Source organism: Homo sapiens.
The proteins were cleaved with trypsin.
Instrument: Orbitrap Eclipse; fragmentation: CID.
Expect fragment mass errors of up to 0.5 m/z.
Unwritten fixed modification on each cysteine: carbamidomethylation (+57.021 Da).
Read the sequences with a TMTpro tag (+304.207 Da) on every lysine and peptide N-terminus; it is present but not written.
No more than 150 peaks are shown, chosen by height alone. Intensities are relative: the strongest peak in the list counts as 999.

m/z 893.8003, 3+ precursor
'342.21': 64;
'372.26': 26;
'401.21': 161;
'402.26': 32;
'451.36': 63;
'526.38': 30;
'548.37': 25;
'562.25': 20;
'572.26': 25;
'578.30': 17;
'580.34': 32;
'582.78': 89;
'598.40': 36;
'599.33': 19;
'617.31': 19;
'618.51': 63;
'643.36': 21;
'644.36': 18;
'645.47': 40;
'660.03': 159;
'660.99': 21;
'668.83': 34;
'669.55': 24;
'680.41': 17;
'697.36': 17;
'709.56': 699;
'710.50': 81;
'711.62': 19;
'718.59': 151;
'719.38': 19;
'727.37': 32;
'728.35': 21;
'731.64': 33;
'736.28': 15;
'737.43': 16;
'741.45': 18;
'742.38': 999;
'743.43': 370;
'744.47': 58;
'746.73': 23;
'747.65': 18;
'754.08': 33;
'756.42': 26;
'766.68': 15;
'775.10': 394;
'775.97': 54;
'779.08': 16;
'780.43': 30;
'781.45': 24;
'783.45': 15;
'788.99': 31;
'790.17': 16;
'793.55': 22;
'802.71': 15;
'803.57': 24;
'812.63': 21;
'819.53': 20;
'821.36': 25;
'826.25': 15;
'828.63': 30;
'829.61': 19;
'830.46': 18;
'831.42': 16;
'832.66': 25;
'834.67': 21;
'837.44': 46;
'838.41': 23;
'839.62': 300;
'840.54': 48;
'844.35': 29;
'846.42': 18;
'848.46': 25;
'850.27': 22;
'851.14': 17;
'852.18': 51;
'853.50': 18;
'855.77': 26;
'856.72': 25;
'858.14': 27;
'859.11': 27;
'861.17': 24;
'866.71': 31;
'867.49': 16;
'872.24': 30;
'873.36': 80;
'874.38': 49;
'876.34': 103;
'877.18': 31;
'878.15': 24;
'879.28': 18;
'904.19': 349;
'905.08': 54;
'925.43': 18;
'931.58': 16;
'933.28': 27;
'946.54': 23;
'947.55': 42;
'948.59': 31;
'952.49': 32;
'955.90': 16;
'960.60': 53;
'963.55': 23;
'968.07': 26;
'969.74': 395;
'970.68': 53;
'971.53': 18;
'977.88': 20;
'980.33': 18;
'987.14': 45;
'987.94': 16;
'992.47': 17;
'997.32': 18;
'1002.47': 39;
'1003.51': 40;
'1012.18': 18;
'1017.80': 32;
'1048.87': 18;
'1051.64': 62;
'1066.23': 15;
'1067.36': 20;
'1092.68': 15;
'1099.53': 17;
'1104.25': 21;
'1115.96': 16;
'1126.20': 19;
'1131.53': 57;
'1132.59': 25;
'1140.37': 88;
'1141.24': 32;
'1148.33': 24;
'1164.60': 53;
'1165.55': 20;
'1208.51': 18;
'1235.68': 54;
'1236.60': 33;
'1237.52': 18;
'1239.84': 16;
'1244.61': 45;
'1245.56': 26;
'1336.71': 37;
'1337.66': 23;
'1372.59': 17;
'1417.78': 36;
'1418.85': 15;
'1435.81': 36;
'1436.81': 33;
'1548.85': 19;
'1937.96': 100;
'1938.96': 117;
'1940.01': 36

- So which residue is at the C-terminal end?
  Arginine (R)

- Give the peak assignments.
  - 401.21: y3 +PER
- 548.37: y4 +F
- 645.47: y5 +P
- 742.38: y6 +P
- 873.36: y7 +M
- 1002.47: y8 +E
- 1131.53: y9 +E
- 1244.61: y10 +L
- 837.44: b6
- 952.49: b7 +D
- 1164.60: b9 +VL
- 582.78: b9²⁺
- 1235.68: b10 +A
- 1336.71: b11 +T
- 668.83: b11²⁺
- 1435.81: b12 +V
- 718.59: b12²⁺
- 1548.85: b13 +L
- 775.10: b13²⁺
- 839.62: b14²⁺ +E
- 904.19: b15²⁺ +E
- 1937.96: b16 +M
- 969.74: b16²⁺
- 1140.37: b19²⁺ +PPF
- 660.03: b11-H2O²⁺
- 1417.78: b12-H2O
- 709.56: b12-H2O²⁺
- 451.36: a2
- 402.26: y3 isotope
- 743.43: y6 isotope
- 838.41: b6 isotope
- 874.38: y7 isotope
- 1132.59: y9 isotope
- 1165.55: b9 isotope
- 1236.60: b10 isotope
- 1245.56: y10 isotope
- 1337.66: b11 isotope
- 1418.85: b12-H2O isotope
- 1436.81: b12 isotope
- 1938.96: b16 isotope

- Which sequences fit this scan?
  1. SSVASTDVLATVLEEMPPFPER (99%)

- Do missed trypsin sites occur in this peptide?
  No.

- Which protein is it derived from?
  AP-2 complex subunit alpha-1 (AP2A1, O95782), residues 587 to 608.